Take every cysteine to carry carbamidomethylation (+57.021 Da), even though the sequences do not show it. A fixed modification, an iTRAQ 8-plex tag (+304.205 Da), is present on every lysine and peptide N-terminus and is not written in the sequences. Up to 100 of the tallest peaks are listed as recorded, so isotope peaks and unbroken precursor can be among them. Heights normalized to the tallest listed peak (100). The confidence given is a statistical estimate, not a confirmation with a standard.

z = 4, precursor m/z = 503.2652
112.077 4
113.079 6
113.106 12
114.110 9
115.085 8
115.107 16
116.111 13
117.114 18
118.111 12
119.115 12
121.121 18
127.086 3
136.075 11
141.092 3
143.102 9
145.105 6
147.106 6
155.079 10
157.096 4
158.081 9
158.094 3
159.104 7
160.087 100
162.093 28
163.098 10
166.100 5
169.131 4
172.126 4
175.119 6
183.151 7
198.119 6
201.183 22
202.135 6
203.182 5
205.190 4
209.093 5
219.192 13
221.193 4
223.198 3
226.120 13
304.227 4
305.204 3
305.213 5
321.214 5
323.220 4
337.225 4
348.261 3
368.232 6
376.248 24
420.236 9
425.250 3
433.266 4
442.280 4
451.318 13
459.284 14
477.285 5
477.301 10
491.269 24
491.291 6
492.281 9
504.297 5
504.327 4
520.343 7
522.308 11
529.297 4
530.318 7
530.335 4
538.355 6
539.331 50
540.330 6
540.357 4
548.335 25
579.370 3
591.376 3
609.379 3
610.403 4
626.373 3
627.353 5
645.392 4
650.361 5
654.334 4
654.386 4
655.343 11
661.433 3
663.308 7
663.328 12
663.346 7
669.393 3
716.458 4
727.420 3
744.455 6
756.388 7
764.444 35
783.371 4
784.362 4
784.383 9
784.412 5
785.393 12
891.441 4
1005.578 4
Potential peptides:
1) DQDVEPGAPSMGAK (confidence 0.90)
Chemical formula: C71[13C]14H140N22[15N]2O29S | Precursor mass error: -1.6 ppm | Cleavages seen: 5 of 13 | Species: Mus musculus | Residues the ladder does not order: Q2-D3, V4-E5, P6-M11, G12-A13
Assigned peaks:
reporter ion	113.106
reporter ion	114.110
reporter ion	115.107
reporter ion	116.111
reporter ion	117.114
reporter ion	118.111
reporter ion	119.115
reporter ion	121.121
cleaved tag	305.213
b1	420.236
y1	451.318
y3	579.370
b3	663.328
b5	891.441

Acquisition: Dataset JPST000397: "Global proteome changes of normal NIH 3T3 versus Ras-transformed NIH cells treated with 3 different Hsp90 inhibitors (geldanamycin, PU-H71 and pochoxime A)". The sample was obtained from Mus musculus. The digestion used trypsin. Spectra from TripleTOF 5600.